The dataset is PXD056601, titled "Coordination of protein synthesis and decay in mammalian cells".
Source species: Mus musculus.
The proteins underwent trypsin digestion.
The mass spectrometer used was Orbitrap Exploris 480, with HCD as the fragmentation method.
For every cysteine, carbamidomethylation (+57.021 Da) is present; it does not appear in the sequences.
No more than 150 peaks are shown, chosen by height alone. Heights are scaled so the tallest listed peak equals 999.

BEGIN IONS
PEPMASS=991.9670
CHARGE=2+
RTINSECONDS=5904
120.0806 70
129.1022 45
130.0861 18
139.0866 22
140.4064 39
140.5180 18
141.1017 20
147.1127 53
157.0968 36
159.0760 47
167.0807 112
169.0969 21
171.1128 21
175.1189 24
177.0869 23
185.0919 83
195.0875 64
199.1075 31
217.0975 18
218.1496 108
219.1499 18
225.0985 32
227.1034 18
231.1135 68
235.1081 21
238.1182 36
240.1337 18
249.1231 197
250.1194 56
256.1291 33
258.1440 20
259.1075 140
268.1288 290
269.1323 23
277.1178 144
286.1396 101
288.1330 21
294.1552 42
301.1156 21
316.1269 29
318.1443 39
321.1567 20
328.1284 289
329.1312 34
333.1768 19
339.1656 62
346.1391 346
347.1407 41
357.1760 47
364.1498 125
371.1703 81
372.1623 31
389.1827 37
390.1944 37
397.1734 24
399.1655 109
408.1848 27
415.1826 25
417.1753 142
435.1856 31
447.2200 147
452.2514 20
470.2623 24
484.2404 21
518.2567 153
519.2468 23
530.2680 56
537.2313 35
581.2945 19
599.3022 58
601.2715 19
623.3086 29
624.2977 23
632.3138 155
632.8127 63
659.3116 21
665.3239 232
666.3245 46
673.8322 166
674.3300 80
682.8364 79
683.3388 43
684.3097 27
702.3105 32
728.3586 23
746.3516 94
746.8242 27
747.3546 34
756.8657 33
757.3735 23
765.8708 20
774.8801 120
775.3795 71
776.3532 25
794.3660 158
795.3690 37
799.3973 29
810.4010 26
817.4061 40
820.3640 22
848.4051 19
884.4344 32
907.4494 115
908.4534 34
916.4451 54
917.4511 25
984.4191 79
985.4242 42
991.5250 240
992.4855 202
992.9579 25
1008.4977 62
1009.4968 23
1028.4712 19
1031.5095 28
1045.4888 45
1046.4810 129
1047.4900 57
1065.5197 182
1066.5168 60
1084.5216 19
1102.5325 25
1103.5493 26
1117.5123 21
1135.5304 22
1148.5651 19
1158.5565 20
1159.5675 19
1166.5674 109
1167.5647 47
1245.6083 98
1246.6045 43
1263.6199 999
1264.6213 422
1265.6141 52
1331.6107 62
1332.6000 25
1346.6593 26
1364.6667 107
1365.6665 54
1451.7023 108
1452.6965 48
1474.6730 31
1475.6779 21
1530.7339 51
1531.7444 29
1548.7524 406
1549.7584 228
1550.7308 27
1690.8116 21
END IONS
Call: EFSAPSTPTGTLEFAGGDAK
Estimated confidence: 99%
Mods: none
Monoisotopic mass: 1981.9269 Da
Error: -3.8 ppm
Explained intensity: 70%
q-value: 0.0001
Protein: AHNAK nucleoprotein (Ahnak, E9Q616)
Position in protein: 5561-5580
Observed mass: 1981.919 Da
Peak assignments: 1263.6199 y13; 1264.6213 y13 13C; 1548.7524 y16; 346.1391 b3-H2O; 268.1288 internal PST-H2O; 665.3239 y7; 1549.7584 y16 13C; 249.1231 a2; 1065.5197 y11; 673.8322 y14-H2O^2+; 794.3660 y8; 632.3138 y13^2+; 518.2567 y6; 447.2200 y5; 277.1178 b2; 417.1753 b4-H2O; 259.1075 b2-H2O; 364.1498 b3; 774.8801 y16^2+; 907.4494 y9; 167.0807 internal PS-H2O; 1166.5674 y12; 1451.7023 y15; 218.1496 y2; 1364.6667 y14; 286.1396 internal PST; 1245.6083 y13-H2O; 185.0919 internal PS; 674.3300 y14-H2O^2+ 13C; 682.8364 y14^2+; 775.3795 y16^2+ 13C; 120.0806 F immonium; 632.8127 y13^2+ 13C; 1008.4977 y10; 1066.5168 y11 13C; 599.3022 internal PTGTLE; 1365.6665 y14 13C; 147.1127 y1; 1265.6141 y13 13C2; 1530.7339 y16-H2O; 1452.6965 y15 13C; 1167.5647 y12 13C; 159.0760 internal SA; 357.1760 internal APST; 666.3245 y7 13C; 129.1022 y1-H2O; 1246.6045 y13-H2O 13C; 683.3388 y14^2+ 13C; 347.1407 b3-H2O 13C; 390.1944 y4; 795.3690 y8 13C; 157.0968 internal PS-CO; 238.1182 internal SAP-H2O; 908.4534 y9 13C; 256.1291 internal SAP; 702.3105 b7-H2O; 199.1075 internal TP; 435.1856 b4; 623.3086 y13-H2O^2+; 1531.7444 y16-H2O 13C; 810.4010 y17^2+; 1346.6593 y14-H2O; 776.3532 y8-H2O; 470.2623 internal PTGTL; 1009.4968 y10 13C; 269.1323 internal PST-H2O 13C; 235.1081 internal FS; 171.1128 internal TP-CO; 484.2404 internal PSTPT; 301.1156 internal AGGD; 169.0969 internal AP; 765.8708 y16-H2O^2+; 141.1017 internal AP-CO; 333.1768 y3; 1148.5651 y12-H2O; 130.0861 y1-NH3; 217.0975 internal FS-H2O